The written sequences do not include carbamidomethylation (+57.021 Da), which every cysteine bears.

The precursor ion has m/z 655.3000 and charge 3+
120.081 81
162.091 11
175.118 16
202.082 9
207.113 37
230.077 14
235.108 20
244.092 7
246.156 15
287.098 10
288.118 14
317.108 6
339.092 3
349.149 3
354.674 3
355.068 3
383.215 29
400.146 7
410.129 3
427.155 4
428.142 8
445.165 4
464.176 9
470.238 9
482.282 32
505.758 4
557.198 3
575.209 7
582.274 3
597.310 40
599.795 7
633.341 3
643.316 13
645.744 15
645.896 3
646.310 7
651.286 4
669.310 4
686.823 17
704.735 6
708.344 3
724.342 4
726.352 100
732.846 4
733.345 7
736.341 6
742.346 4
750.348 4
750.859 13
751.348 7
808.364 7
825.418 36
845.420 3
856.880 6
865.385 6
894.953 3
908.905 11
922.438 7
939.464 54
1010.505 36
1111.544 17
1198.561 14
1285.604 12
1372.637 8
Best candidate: FSNDGASSSTANVEDVHAR
ID confidence: 0.90
Molecular formula: C79H122N26O33
Mass error: +5.8 ppm
Bonds covered: 17 of 18
Species: Homo sapiens
Neutral mass: 1962.878 Da
Explained peaks: 120.081 F immonium; 175.118 y1; 202.082 internal SN; 207.113 a2; 230.077 internal ND; 235.108 b2; 244.092 internal DGA; 246.156 y2; 287.098 internal NDG; 317.108 internal SND; 349.149 b3; 354.674 y6-H2O(2+); 383.215 y3; 464.176 b4; 470.238 y8(2+); 482.282 y4; 505.758 y9(2+); 575.209 b6-NH3; 597.310 y5; 599.795 y11(2+); 643.316 y12(2+); 686.823 y13(2+); 708.344 y6-H2O; 726.352 y6; 742.346 y15-NH3(2+); 750.859 y15(2+); 808.364 y16(2+); 825.418 y7; 856.880 y17-NH3(2+); 865.385 y17(2+); 908.905 y18(2+); 922.438 y8-NH3; 939.464 y8; 1010.505 y9; 1111.544 y10; 1198.561 y11; 1285.604 y12; 1372.637 y13

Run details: Sample: Homo sapiens. Dissociation method: HCD.